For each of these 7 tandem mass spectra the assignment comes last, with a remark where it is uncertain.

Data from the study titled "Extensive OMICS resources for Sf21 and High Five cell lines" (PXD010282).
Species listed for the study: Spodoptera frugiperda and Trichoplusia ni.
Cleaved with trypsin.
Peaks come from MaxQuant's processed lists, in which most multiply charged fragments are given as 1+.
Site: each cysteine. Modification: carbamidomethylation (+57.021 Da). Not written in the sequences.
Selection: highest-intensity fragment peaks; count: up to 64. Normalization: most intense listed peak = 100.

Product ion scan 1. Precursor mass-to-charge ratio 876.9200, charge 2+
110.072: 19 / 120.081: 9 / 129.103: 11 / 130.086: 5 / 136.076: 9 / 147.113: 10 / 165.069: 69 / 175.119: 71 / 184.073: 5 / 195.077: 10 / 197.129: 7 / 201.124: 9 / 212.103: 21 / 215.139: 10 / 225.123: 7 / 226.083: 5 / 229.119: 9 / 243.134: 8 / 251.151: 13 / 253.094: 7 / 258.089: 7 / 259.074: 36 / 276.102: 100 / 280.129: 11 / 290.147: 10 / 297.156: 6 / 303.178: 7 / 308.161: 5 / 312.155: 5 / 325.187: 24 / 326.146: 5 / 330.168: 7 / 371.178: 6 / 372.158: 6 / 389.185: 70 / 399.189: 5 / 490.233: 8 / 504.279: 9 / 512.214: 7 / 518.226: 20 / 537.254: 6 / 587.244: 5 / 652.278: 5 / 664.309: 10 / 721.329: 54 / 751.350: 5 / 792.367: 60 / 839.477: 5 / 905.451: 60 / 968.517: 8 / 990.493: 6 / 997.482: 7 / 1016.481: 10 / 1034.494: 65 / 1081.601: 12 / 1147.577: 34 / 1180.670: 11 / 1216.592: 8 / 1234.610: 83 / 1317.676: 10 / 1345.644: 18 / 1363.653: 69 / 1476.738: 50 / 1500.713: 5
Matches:
  M[+15.9949]QLESLELAGCTLDR selected as M+1, 99%
Mods: oxidation on M1; Formula: C71H122N20O27S2; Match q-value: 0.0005
Peak identities: {"175.119": "y1", "197.129": "int(TL-H2O)", "201.124": "int(SL)", "212.103": "b2-CH4SO", "215.139": "int(TL)", "225.123": "int(LE-H2O)", "229.119": "int(LD)", "243.134": "int(LE)", "258.089": "b2-H2O", "259.074": "b2-NH3", "276.102": "b2", "290.147": "y2", "312.155": "int(LES-H2O)", "325.187": "b3-CH4SO", "330.168": "int(LES)", "371.178": "b3-H2O", "372.158": "b3-NH3", "389.185": "b3", "490.233": "a4", "504.279": "y4", "518.226": "b4", "587.244": "b5-H2O", "664.309": "y5", "721.329": "y6", "792.367": "y7", "905.451": "y8", "1016.481": "y9-H2O", "1034.494": "y9", "1147.577": "y10", "1216.592": "y11-H2O", "1234.610": "y11", "1345.644": "y12-H2O", "1363.653": "y12", "1476.738": "y13"}

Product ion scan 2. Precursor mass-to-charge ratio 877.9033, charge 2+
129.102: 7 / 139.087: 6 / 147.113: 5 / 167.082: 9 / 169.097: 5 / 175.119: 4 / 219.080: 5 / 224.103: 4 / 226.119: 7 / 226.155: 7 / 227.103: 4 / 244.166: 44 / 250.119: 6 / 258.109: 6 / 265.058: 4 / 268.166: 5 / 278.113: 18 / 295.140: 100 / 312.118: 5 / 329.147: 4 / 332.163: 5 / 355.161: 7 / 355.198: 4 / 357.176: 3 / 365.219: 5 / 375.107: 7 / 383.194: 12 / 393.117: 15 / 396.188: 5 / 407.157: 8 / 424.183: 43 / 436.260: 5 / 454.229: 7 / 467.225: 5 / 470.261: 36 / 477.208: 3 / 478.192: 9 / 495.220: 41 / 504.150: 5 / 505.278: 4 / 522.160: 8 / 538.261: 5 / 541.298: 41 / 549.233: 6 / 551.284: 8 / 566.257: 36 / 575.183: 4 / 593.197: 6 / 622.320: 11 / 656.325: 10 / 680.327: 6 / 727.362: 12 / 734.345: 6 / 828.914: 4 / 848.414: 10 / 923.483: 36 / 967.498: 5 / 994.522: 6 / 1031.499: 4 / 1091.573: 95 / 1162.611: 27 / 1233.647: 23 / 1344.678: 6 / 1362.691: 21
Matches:
  S[+79.9663]PQEAAPAPVADAPEPK, 95%
Mods: phosphorylation on S1; Formula: C73H116N19O29P; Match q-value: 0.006
Peak identities: {"129.102": "y1-H2O", "147.113": "y1", "167.082": "b2-H3PO4", "169.097": "int(AP)", "226.119": "int(PQ)", "226.155": "y2-H2O", "227.103": "int(PE)", "244.166": "y2", "258.109": "int(QE)", "265.058": "b2", "268.166": "int(APV)", "295.140": "b3-H3PO4", "329.147": "int(QEA)", "355.161": "int(PQE)", "355.198": "y3-H2O", "357.176": "int(VADA)", "365.219": "int(PAPV)", "375.107": "b3-H2O", "383.194": "int(PVAD)", "393.117": "b3", "424.183": "b4-H3PO4", "454.229": "int(PVADA)", "470.261": "y4", "495.220": "b5-H3PO4", "504.150": "b4-H2O", "522.160": "b4", "541.298": "y5", "551.284": "int(PAPVAD)", "566.257": "b6-H3PO4", "575.183": "b5-H2O", "593.197": "b5", "656.325": "y6", "727.362": "y7", "734.345": "b8-H3PO4", "828.914": "precursor-H3PO4++", "923.483": "y9", "994.522": "y10", "1091.573": "y11", "1162.611": "y12", "1233.647": "y13", "1344.678": "y14-H2O", "1362.691": "y14"}

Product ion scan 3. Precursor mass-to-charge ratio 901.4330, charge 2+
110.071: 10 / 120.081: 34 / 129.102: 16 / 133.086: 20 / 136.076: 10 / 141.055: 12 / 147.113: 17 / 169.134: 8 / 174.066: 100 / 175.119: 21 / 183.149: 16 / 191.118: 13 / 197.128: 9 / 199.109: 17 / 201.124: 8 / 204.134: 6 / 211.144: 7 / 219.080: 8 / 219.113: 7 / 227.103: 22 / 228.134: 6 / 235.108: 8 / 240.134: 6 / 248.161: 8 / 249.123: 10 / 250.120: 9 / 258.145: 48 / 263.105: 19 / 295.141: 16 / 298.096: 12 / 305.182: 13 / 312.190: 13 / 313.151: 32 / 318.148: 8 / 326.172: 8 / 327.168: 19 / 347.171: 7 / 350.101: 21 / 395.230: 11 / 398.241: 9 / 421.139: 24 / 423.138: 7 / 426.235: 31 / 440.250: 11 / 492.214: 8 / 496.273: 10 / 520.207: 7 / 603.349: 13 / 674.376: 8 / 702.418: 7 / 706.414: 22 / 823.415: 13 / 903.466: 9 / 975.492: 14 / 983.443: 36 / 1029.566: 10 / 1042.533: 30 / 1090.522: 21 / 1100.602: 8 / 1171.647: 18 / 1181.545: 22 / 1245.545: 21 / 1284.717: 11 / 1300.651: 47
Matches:
  SGLLSVPVMALSSHCP[+15.9949]M, 25%
  SGLLSVPVMALSSHCPM[+15.9949], 10%
  anything else, 65%
Peak identities, assuming the first: {"110.071": "imm H", "240.134": "b3-H2O", "258.145": "b3", "263.105": "y2", "423.138": "y3", "440.250": "b5-H2O", "1245.545": "y11"}

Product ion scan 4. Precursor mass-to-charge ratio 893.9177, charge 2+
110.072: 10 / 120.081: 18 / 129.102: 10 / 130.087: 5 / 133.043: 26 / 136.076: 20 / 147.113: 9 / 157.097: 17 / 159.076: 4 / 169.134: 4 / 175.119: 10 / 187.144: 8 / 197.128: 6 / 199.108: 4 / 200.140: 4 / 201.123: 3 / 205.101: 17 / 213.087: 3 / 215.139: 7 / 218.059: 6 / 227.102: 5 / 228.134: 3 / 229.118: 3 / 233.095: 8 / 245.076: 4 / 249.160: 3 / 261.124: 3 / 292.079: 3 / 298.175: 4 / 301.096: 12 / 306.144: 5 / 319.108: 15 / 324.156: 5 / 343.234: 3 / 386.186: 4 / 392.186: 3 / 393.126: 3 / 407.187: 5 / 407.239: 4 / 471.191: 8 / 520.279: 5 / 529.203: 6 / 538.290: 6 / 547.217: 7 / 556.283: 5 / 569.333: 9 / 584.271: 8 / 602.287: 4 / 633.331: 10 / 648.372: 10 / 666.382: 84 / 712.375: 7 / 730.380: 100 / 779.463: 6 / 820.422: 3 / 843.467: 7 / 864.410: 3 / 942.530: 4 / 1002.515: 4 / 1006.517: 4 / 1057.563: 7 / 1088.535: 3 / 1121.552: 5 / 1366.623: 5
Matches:
  TMCGTLDYLPPEM[+15.9949]IK selected as M+2, 90%
  TMCGTLDYLPP[+15.9949]EMIK selected as M+2, 5%
Mods: oxidation on M13; Formula: C77H125N17O25S3; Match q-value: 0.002
Peak identities, assuming the first: {"129.102": "y1-H2O", "130.087": "y1-NH3", "133.043": "imm C(cam)", "136.076": "imm Y", "147.113": "y1", "205.101": "a2", "233.095": "b2", "301.096": "int(CGT-H2O)", "306.144": "int(PPE-H2O)", "319.108": "int(CGT)", "324.156": "int(PPE)", "343.234": "y3-CH4SO", "393.126": "b3", "407.239": "y3", "471.191": "int(PPEM[+15.9949])", "569.333": "y5-CH4SO", "584.271": "int(PPEM[+15.9949]I)", "633.331": "y5", "666.382": "y6-CH4SO", "712.375": "y6-H2O", "730.380": "y6", "779.463": "y7-CH4SO", "843.467": "y7", "942.530": "y8-CH4SO", "1006.517": "y8", "1057.563": "y9-CH4SO", "1121.552": "y9"}

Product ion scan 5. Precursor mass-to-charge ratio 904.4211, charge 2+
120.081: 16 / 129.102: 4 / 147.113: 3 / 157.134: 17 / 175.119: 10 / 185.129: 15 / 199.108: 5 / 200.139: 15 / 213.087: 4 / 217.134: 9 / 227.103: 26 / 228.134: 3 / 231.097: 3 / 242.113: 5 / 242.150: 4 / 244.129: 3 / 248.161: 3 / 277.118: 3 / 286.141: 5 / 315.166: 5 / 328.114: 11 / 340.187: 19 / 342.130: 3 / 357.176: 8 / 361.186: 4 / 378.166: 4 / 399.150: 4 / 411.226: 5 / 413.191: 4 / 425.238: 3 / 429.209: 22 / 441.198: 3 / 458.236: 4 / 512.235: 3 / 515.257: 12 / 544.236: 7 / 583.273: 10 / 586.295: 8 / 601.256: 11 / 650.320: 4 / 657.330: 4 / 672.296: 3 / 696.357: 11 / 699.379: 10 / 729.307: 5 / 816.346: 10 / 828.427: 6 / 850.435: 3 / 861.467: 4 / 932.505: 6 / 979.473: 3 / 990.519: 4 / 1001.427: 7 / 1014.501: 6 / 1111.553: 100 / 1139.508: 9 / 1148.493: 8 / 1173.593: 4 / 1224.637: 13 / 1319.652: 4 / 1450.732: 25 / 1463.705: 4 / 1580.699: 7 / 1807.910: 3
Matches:
  NLPDDICESLCEITK selected as M+1, 85%
  anything else, 15%
Mods: only the fixed ones; Formula: C74H123N19O29S2; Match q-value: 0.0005
Peak identities: {"129.102": "y1-H2O", "147.113": "y1", "200.139": "a2", "228.134": "b2", "248.161": "y2", "650.320": "y5", "850.435": "y7", "979.473": "y8", "1139.508": "y9"}

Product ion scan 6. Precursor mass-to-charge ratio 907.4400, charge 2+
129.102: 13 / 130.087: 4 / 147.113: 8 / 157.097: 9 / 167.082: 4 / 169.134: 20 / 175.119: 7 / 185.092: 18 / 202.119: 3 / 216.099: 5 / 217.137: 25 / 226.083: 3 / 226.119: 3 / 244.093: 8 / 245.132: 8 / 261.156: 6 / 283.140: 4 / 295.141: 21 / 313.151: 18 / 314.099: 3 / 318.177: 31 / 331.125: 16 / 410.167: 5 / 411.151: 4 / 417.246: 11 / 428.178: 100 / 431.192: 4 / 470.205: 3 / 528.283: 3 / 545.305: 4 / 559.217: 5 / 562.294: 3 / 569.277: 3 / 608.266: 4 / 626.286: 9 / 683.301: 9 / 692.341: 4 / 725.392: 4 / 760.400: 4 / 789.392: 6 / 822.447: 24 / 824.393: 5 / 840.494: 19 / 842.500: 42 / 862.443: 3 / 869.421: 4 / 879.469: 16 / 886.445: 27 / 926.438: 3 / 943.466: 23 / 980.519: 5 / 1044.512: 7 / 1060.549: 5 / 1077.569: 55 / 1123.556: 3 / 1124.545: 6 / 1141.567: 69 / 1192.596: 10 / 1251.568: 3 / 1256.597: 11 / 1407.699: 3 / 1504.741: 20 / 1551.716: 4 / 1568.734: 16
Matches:
  IMPSQDPTGPPM[+15.9949]QVGNK selected as M+1, 98%
Mods: oxidation on M12; Formula: C76H125N21O26S2; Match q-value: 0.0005
Peak identities: {"129.102": "y1-H2O", "130.087": "y1-NH3", "147.113": "y1", "217.137": "a2", "245.132": "b2", "261.156": "y2", "295.141": "int(PSQ-H2O)", "313.151": "int(PSQ)", "318.177": "y3", "331.125": "int(SQD)", "417.246": "y4", "428.178": "int(PSQD)", "470.205": "int(PPM[+15.9949]Q)", "528.283": "y5-NH3", "545.305": "y5", "569.277": "int(PPM[+15.9949]QV)", "692.341": "y6", "725.392": "y7-CH4SO", "789.392": "y7", "822.447": "y8-CH4SO", "869.421": "y8-NH3", "879.469": "y9-CH4SO", "886.445": "y8", "926.438": "y9-NH3", "943.466": "y9", "980.519": "y10-CH4SO", "1044.512": "y10", "1077.569": "y11-CH4SO", "1123.556": "y11-H2O", "1124.545": "y11-NH3", "1141.567": "y11", "1192.596": "y12-CH4SO", "1256.597": "y12", "1504.741": "y15-CH4SO", "1551.716": "y15-NH3", "1568.734": "y15"}

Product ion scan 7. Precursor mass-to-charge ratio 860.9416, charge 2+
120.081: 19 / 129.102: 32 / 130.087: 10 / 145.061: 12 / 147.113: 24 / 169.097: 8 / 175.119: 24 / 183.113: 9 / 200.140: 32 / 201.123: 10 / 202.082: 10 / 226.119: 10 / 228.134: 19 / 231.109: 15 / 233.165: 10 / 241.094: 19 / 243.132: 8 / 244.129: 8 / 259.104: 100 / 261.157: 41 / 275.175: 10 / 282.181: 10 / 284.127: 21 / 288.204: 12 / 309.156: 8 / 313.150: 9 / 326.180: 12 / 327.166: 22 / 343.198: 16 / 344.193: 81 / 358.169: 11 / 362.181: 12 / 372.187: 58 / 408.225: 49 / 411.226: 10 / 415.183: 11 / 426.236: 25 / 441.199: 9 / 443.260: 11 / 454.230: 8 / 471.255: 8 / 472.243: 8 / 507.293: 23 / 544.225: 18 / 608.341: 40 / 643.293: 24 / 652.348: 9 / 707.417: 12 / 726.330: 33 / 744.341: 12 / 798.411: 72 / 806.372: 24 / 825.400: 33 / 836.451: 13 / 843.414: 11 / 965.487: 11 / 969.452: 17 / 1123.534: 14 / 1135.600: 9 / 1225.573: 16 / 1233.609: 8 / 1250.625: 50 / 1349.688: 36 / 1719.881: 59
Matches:
  GSNIVN[+0.9840]GLEEVTVFNK, 99%
Mods: deamidation on N6; Formula: C75H121N19O27; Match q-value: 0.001
Peak identities: {"120.081": "imm F", "129.102": "y1-H2O", "130.087": "y1-NH3", "145.061": "b2", "147.113": "y1", "183.113": "int(VT-H2O)", "200.140": "int(NI-CO)", "201.123": "int(VT)", "202.082": "int(SN)", "228.134": "int(NI)", "231.109": "a3", "241.094": "b3-H2O", "243.132": "int(LE)", "244.129": "y2-NH3", "259.104": "b3", "261.157": "y2", "344.193": "a4", "372.187": "b4", "408.225": "y3", "415.183": "int(N[+0.9840]GLE)", "443.260": "a5", "454.230": "b5-NH3", "471.255": "b5", "507.293": "y4", "608.341": "y5", "836.451": "y7", "965.487": "y8", "1135.600": "y10", "1233.609": "y11-NH3", "1250.625": "y11", "1349.688": "y12"}